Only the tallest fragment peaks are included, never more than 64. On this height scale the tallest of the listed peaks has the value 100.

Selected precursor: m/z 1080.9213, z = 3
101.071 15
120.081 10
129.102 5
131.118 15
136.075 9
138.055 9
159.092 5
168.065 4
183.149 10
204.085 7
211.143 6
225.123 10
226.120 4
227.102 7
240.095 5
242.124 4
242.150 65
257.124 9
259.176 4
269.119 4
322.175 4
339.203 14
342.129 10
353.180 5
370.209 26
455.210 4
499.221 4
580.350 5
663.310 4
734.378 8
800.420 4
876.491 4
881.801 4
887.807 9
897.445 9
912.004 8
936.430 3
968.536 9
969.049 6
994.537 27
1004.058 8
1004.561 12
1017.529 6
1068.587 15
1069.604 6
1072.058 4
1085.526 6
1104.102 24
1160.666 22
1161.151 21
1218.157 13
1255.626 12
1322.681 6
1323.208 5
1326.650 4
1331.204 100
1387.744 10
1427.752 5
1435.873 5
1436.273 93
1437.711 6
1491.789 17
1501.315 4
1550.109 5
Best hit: LQQPLPEDLAEALANGVLLC(cam)QLANQLRPR 0.90
Molecular formula: C141H238N42O43S; Matched intensity: 66%; Cleavages seen: 11 of 28; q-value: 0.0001; Measured neutral mass: 3239.742 Da
Fragment matches: 876.491 y15++, 912.004 y16++, 968.536 y17++, 1004.058 y18++, 1068.587 y19++, 1104.102 y20++, 1218.157 y22++, 1331.204 y24++, 1387.744 y25++, 1436.273 y26++, 242.150 b2+, 370.209 b3+, 580.350 b5+, 1322.681 y24-NH3++, 1427.752 y26-NH3++, 1491.789 y27-NH3++, 225.123 b2-NH3+, 353.180 b3-NH3+, 1017.529 b9-NH3+, 183.149 internal PL-CO, 211.143 internal PL, 226.120 internal QP, 227.102 internal PE, 257.124 internal QQ, 339.203 internal QPL, 342.129 internal PED, 455.210 internal LPED, 101.071 imm(Q), 1004.561 y18++ iso1

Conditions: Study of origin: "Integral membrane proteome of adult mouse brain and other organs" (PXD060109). In terms of species, the sample is from Mus musculus. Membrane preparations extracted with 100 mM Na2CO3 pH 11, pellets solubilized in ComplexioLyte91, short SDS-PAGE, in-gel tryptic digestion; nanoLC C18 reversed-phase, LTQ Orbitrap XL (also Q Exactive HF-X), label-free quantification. Conditions of this sample: genotype: wild type; material: spleen; extract: integral membrane fraction (carbonate-extracted); time: adult. The protease here was trypsin.